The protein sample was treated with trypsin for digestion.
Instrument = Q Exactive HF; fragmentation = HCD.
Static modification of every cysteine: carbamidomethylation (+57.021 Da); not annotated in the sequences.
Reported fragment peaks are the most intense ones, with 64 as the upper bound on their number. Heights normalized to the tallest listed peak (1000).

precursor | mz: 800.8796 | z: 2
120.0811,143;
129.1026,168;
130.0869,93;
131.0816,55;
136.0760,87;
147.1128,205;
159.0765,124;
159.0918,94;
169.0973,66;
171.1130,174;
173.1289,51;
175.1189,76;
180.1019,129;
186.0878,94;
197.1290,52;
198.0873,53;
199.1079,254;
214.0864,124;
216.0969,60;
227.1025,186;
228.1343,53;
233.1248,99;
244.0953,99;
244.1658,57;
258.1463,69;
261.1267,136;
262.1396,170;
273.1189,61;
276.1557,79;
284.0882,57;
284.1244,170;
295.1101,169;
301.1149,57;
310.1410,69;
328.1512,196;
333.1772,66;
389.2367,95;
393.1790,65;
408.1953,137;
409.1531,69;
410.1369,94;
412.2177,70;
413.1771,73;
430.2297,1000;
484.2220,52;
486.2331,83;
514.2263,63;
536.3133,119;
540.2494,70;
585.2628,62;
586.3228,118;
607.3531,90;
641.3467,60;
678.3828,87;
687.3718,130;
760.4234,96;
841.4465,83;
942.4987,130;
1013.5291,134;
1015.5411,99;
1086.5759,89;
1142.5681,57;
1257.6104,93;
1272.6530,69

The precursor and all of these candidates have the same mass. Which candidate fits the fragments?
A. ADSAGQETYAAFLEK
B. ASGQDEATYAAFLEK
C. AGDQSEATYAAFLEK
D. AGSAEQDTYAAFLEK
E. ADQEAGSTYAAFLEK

Choose B, ASGQDEATYAAFLEK. Matches (b and y ions) = 8 for A, 13 for B, 11 for C, 9 for D and 8 for E.

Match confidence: very strong, 99%
Annotation: 147.11 y1; 276.16 y2; 389.24 y3; 536.31 y4; 607.35 y5; 678.38 y6; 841.45 y7; 942.50 y8; 1013.53 y9; 1142.57 y10; 1257.61 y11; 159.08 b2; 216.10 b3; 129.10 y1-H2O; 130.09 y1-NH3; 258.15 y2-H2O; 412.22 y7-H2O++; 198.09 b3-H2O; 131.08 a2; 273.12 int(SGQ); 301.11 int(GQD); 120.08 immonium F; 136.08 immonium Y